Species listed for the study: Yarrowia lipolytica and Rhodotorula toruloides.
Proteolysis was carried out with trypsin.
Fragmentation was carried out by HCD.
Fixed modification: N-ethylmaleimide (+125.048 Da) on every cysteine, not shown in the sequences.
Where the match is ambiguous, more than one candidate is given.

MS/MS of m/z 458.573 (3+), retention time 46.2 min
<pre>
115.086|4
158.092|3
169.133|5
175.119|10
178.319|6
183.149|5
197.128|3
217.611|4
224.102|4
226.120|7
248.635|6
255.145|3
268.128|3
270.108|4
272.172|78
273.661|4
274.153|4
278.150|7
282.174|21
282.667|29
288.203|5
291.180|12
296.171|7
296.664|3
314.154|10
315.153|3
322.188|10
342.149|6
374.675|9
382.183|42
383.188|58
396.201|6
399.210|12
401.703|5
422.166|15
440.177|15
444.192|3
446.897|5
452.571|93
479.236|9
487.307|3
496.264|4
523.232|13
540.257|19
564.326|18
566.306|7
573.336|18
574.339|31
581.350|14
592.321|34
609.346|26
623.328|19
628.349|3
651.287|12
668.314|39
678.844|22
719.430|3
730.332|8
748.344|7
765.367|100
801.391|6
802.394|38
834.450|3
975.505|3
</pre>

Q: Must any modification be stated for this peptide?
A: Yes, it carries dioxidation on W8.

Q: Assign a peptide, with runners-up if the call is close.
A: QNRPIPQW[+31.9898]FR (0.90)

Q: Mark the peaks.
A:
| m/z | ion |
|---|---|
| 175.119 | y1 |
| 322.188 | y2 |
| 540.257 | y3 |
| 668.314 | y4 |
| 765.367 | y5 |
| 383.188 | y5^2 |
| 975.505 | y7 |
| 566.306 | y8^2 |
| 623.328 | y9^2 |
| 399.210 | b3 |
| 496.264 | b4 |
| 248.635 | b4^2 |
| 609.346 | b5 |
| 834.450 | b7 |
| 158.092 | y1-NH3 |
| 523.232 | y3-NH3 |
| 651.287 | y4-NH3 |
| 748.344 | y5-NH3 |
| 374.675 | y5-NH3^2 |
| 382.183 | b3-NH3 |
| 479.236 | b4-NH3 |
| 592.321 | b5-NH3 |
| 296.171 | b5-H2O^2 |
| 296.664 | b5-NH3^2 |
| 581.350 | a5 |
| 452.571 | parent-H2O^3 |
| 226.120 | int PQ |
| 801.391 | int PIPQW[+31.9898]F |